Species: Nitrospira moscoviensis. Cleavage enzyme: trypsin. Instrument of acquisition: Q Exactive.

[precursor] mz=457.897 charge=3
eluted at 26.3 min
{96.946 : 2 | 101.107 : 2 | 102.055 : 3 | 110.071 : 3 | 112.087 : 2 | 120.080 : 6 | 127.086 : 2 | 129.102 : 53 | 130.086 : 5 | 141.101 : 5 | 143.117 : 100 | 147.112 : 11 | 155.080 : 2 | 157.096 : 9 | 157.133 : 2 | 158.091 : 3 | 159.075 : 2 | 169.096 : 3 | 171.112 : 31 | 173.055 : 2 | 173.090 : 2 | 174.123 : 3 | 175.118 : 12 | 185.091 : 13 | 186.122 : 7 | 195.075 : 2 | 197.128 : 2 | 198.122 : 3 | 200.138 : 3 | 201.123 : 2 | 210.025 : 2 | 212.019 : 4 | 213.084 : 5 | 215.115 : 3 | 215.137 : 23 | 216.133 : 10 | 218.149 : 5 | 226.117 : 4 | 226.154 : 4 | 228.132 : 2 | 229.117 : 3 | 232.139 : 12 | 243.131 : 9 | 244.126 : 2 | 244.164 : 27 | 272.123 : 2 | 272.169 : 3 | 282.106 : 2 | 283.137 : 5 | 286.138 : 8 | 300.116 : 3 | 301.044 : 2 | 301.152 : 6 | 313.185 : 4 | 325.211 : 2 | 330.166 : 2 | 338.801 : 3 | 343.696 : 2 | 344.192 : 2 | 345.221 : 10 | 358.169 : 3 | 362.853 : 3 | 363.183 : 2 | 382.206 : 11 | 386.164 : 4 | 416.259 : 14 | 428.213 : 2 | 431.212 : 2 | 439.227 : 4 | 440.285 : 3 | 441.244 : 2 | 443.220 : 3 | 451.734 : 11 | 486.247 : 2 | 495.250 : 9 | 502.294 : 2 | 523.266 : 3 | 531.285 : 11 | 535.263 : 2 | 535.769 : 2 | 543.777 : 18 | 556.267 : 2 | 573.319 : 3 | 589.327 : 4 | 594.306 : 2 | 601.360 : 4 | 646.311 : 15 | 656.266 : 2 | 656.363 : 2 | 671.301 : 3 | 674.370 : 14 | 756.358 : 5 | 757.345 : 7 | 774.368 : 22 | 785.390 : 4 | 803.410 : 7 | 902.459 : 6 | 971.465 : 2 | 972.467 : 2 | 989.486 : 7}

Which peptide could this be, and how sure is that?
GLDPSKQDDAIGR
Assignment confidence: 0.99

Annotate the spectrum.
immonium K 101.107
immonium R-NH3 112.087
a(2) 143.117
int. PS-CO 157.096
y(1)-NH3 158.091
b(2) 171.112
y(1) 175.118
int. PS 185.091
int. SK-H2O 198.122
int. LD-CO 201.123
int. DP 213.084
y(2)-NH3 215.115
int. SK 216.133
int. LD 229.117
y(2) 232.139
int. DPS-H2O 282.106
b(3) 286.138
int. DPS 300.116
int. PSK 313.185
int. SKQ 344.192
y(3) 345.221
y(10)+++ 362.853
y(4) 416.259
int. DPSK 428.213
int. PSKQ 441.244
y(8)-NH3++ 443.220
y(8)++ 451.734
y(9)-H2O++ 486.247
y(9)++ 495.250
y(5) 531.285
y(10)-NH3++ 535.263
y(10)-NH3++ isotope 535.769
y(10)++ 543.777
int. PSKQD 556.267
y(6) 646.311
y(7)-H2O 756.358
y(7)-NH3 757.345
y(7) 774.368
y(8) 902.459
y(9)-NH3 972.467
y(9) 989.486